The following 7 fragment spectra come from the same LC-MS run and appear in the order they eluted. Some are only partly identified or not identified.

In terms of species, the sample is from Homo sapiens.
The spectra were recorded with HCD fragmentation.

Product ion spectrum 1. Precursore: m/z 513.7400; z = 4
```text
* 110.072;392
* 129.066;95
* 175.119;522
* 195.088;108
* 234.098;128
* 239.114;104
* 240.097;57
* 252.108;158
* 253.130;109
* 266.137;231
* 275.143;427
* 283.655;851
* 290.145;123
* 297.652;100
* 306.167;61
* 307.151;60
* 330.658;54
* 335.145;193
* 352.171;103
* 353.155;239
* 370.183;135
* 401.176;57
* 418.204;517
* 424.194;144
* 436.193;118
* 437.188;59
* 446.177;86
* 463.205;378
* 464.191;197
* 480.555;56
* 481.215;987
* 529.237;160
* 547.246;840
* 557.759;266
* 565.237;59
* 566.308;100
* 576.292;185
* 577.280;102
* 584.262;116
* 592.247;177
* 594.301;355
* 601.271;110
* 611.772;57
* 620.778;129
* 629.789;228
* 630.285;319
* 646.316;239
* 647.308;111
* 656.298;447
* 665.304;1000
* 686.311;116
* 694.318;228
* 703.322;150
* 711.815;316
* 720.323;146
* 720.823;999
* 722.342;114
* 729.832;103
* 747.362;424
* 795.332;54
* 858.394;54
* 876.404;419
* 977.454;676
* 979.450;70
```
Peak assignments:
175.12  y1
290.15  y2
418.20  y3
547.25  y4
646.32  y5
747.36  y6
876.40  y7
977.45  y8
557.76  y9²⁺
601.27  y10²⁺
629.79  y11²⁺
665.30  y12²⁺
252.11  b3
353.16  b4
481.22  b5
594.30  b6
297.65  b6²⁺
703.32  b14²⁺
401.18  y3-NH3
529.24  y4-H2O
858.39  y7-H2O
620.78  y11-H2O²⁺
656.30  y12-H2O²⁺
720.32  y13-H2O²⁺
720.82  y13-NH3²⁺
234.10  b3-H2O
335.15  b4-H2O
463.21  b5-H2O
464.19  b5-NH3
576.29  b6-H2O
694.32  b14-H2O²⁺
129.07  int AG
195.09  int GH
239.11  int HT
424.19  int GHTQ
110.07  imm(H)
630.29  y11²⁺+i
Candidate peptides:
1. GGHTQIQAGSHTETVEQDR with an M+1 precursor (prob. 0.55)
2. GGHTQIQ(deam)AGSHTETVEQDR (prob. 0.35)
Source protein: Cornulin (CRNN, Q9UBG3)

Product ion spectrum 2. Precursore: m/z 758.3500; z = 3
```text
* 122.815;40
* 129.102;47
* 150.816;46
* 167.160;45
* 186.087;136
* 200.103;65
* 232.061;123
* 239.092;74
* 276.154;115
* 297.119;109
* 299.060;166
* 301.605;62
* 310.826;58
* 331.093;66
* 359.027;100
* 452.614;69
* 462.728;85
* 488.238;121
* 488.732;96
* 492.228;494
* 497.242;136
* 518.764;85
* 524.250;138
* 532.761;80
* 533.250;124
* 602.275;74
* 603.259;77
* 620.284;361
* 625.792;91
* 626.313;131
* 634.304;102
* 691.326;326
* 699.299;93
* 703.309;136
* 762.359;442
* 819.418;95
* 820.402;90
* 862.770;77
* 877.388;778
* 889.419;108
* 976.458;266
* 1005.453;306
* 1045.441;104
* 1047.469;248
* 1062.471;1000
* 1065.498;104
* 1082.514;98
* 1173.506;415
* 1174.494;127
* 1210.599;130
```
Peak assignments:
276.15  y2
492.23  y4
620.28  y5
691.33  y6
762.36  y7
877.39  y8
1005.45  y9
1062.47  y10
186.09  b2
462.73  b9²⁺
1082.51  b11
1210.60  b12
634.30  b13²⁺
129.10  y1-H2O
602.28  y5-H2O
603.26  y5-NH3
1045.44  y10-NH3
1173.51  y11-NH3
533.25  b5-NH3
819.42  b8-H2O
820.40  b8-NH3
497.24  b10-H2O²⁺
1065.50  b11-NH3
532.76  b11-H2O²⁺
625.79  b13-NH3²⁺
200.10  int AQ
Candidate peptides:
1. QGNLHTSVSSAQGQDAAQSEEK with an M+1 precursor (prob. 0.90)
Formula: C90H146N30O39
Intensity explained: 69%
Source protein: Cornulin (CRNN, Q9UBG3)

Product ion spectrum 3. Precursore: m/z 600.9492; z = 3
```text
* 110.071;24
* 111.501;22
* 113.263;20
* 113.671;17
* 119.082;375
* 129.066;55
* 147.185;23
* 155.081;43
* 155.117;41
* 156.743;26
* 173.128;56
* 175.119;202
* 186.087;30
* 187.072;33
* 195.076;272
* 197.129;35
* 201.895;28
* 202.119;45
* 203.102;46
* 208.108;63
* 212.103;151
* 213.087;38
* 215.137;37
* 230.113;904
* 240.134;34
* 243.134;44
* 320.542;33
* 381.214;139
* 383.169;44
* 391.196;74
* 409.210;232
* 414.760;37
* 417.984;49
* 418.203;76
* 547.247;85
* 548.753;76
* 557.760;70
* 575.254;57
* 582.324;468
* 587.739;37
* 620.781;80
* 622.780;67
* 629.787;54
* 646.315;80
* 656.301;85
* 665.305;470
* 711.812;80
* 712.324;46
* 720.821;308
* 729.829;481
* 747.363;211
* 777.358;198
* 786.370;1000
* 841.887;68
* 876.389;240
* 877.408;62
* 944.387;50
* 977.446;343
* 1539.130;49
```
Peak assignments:
175.12  y1
418.20  y3
547.25  y4
646.32  y5
747.36  y6
977.45  y8
557.76  y9²⁺
629.79  y11²⁺
665.31  y12²⁺
729.83  y13²⁺
786.37  y14²⁺
230.11  b2
548.75  y9-H2O²⁺
620.78  y11-H2O²⁺
656.30  y12-H2O²⁺
720.82  y13-H2O²⁺
777.36  y14-H2O²⁺
841.89  y15-NH3²⁺
212.10  b2-H2O
213.09  b2-NH3
202.12  a2
129.07  int AG
215.14  int IQ(deam)-CO
243.13  int IQ(deam)
383.17  int GSHT
110.07  imm(H)
Candidate peptides:
1. TQIQ(deam)AGSHTETVEQDR (prob. 0.99)
Formula: C72H117N23O31
Intensity explained: 64%
Source protein: Cornulin (CRNN, Q9UBG3)

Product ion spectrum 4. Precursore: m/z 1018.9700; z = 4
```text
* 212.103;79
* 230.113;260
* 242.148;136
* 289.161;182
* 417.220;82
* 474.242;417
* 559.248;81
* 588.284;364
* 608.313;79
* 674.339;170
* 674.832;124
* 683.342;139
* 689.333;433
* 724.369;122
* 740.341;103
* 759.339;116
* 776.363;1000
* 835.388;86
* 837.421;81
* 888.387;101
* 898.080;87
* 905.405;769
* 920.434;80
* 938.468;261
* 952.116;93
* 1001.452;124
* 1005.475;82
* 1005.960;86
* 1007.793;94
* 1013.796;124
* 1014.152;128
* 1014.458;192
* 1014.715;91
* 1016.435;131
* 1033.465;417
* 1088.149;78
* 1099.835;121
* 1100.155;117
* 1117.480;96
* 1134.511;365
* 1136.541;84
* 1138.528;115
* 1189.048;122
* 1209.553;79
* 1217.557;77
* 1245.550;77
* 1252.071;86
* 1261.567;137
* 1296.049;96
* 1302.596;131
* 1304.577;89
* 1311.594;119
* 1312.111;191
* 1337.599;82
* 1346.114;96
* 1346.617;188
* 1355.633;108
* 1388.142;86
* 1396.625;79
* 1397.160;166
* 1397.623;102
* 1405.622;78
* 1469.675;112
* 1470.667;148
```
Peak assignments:
289.16  y2
417.22  y3
474.24  y4
588.28  y5
689.33  y6
776.36  y7
905.41  y8
1033.47  y9
1134.51  y10
242.15  b2
608.31  b6
837.42  b8
938.47  b9
683.34  b13²⁺
1005.96  b19²⁺
1138.53  b21²⁺
1189.05  b22²⁺
1217.56  b23²⁺
1311.59  b25²⁺
1469.68  b28²⁺
1013.80  b29³⁺
759.34  y7-NH3
888.39  y8-NH3
1016.44  y9-NH3
1117.48  y10-NH3
559.25  y10-NH3²⁺
1245.55  y11-NH3
1296.05  y24-NH3²⁺
674.34  b13-H2O²⁺
674.83  b13-NH3²⁺
724.37  b14-NH3²⁺
1252.07  b24-H2O²⁺
1302.60  b25-H2O²⁺
1346.11  b26-H2O²⁺
1396.63  b27-H2O²⁺
1014.46  precursor-NH3⁴⁺
212.10  int TQ-H2O
230.11  int TQ
1014.72  precursor-NH3⁴⁺+i
1346.62  b26-H2O²⁺+i
Candidate peptides:
1. IQAGTHTQTPTQTVEQDSSHQTGSTSTQTQESTNGQNR with an M+1 precursor (prob. 0.90)
Formula: C160H259N55O70
Intensity explained: 75%
Source protein: Cornulin (CRNN, Q9UBG3)

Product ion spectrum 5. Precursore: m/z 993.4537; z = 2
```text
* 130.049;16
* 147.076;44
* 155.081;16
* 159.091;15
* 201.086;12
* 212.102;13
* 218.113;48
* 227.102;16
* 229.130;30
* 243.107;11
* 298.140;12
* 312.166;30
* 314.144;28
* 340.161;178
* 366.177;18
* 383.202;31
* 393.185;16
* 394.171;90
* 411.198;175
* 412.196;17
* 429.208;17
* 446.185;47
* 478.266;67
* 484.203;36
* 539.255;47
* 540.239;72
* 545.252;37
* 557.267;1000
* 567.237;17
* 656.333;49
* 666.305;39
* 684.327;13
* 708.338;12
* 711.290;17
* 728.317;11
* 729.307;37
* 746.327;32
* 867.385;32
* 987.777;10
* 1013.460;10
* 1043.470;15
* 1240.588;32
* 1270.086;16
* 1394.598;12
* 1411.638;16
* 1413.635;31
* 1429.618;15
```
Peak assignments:
147.08  y1
218.11  y2
557.27  y6
656.33  y7
1240.59  y13
446.19  b3
545.25  b4
746.33  b6
1043.47  b9
130.05  y1-NH3
201.09  y2-NH3
540.24  y6-NH3
728.32  b6-H2O
729.31  b6-NH3
1411.64  b13-H2O
155.08  int PG
212.10  int NP
227.10  int PE
243.11  int GGQ
298.14  int PEA
314.14  int GGQA
340.16  int PGGQ
411.20  int PGGQA
429.21  int QVSN
484.20  int PEAGE
159.09  imm(W)
Candidate peptides:
1. WMQVSNPEAGETVPGGQAQ (prob. 0.90)
Formula: C84H128N24O30S
Intensity explained: 78%
Source protein: Cornulin (CRNN, Q9UBG3)

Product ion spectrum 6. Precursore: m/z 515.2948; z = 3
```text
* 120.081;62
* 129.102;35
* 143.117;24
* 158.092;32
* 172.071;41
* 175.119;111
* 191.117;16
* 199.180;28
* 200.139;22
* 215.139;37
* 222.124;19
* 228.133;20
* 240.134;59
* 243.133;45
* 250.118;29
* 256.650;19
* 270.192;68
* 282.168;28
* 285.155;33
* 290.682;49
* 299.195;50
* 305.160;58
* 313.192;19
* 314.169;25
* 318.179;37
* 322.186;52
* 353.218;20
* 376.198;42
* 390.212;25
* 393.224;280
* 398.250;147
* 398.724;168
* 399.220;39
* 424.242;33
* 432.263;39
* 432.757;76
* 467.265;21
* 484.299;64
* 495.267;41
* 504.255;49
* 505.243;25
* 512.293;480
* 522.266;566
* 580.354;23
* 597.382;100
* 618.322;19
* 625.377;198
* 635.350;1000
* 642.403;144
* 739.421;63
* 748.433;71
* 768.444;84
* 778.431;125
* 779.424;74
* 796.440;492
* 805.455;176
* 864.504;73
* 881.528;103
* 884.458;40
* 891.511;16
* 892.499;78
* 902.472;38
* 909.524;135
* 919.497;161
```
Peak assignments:
175.12  y1
322.19  y2
393.22  y3
522.27  y4
635.35  y5
318.18  y5²⁺
748.43  y6
805.46  y7
919.50  y8
158.09  y1-NH3
305.16  y2-NH3
376.20  y3-NH3
504.26  y4-H2O
505.24  y4-NH3
618.32  y5-NH3
902.47  y8-NH3
891.51  b8-H2O
129.10  a1
172.07  int NG
200.14  int NI-CO
215.14  int IE-CO
228.13  int NI
243.13  int IE
285.16  int ING
314.17  int IEA
120.08  imm(F)
Candidate peptides:
1. (carb)-LLQNINGIIEAFR (prob. 0.90)
Formula: C69H114N20O20
Intensity explained: 48%
Source protein: Cornulin (CRNN, Q9UBG3)

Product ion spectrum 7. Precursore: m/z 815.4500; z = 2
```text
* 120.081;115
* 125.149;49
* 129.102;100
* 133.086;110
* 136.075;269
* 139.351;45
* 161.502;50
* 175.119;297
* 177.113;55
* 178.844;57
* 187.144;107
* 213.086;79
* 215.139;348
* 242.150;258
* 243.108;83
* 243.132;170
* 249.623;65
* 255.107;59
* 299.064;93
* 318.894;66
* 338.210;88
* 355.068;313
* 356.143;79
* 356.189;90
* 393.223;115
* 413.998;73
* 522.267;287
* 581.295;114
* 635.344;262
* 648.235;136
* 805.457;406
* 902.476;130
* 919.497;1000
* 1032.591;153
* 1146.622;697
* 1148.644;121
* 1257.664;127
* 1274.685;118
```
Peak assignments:
175.12  y1
393.22  y3
522.27  y4
635.34  y5
805.46  y7
919.50  y8
1032.59  y9
1146.62  y10
1274.69  y11
243.13  b2
902.48  y8-NH3
1257.66  y11-NH3
338.21  b3-H2O
581.30  b5-NH3
215.14  a2
242.15  int LQ
243.11  int QN
120.08  imm(F)
Candidate peptides:
1. Q(deam)LLQNINGIIEAFR (prob. 0.98)
Formula: C73H120N20O22
Intensity explained: 70%
Source protein: Cornulin (CRNN, Q9UBG3)